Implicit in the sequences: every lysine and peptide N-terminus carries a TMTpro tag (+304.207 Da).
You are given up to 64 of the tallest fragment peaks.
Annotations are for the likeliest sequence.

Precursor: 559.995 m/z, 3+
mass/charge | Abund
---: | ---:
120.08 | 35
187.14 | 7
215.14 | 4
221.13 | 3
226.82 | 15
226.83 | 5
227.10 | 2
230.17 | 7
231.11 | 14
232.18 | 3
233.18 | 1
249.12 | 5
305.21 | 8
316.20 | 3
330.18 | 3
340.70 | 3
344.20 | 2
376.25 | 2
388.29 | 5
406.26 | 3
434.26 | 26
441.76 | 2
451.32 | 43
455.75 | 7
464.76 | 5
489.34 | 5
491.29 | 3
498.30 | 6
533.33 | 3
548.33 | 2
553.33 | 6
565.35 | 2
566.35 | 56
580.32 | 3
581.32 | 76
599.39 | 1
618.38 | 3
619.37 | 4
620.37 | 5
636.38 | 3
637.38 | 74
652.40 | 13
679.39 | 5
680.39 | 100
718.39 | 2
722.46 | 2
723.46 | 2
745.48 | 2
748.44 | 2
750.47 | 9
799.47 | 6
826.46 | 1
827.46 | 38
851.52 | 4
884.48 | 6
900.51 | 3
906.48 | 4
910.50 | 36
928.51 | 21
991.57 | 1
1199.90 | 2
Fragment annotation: 451.32 -> y(1) +K, 566.35 -> y(2) +D, 637.38 -> y(3) +A, 750.47 -> y(4) +I, 851.52 -> y(5) +T, 434.26 -> b(1) +E, 581.32 -> b(2) +F, 680.39 -> b(3) +V, 827.46 -> b(4) +F, 928.51 -> b(5) +T, 548.33 -> y(2)-H2O, 619.37 -> y(3)-H2O, 910.50 -> b(5)-H2O, 406.26 -> a(1), 553.33 -> a(2), 652.40 -> a(3), 799.47 -> a(4), 900.51 -> a(5), 187.14 -> internal TI-CO, 215.14 -> internal TI, 221.13 -> internal FT-CO, 231.11 -> internal FT-H2O, 249.12 -> internal FT, 120.08 -> immonium F, 305.21 -> whole tag
Putative IDs:
- EFVFTIADK, almost certain
PTMs: only the fixed ones | Calculated mass: 1676.9635 Da | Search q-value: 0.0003 | Neutral mass: 1676.963 Da

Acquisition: The protease here was trypsin. Instrument = Orbitrap Fusion Lumos.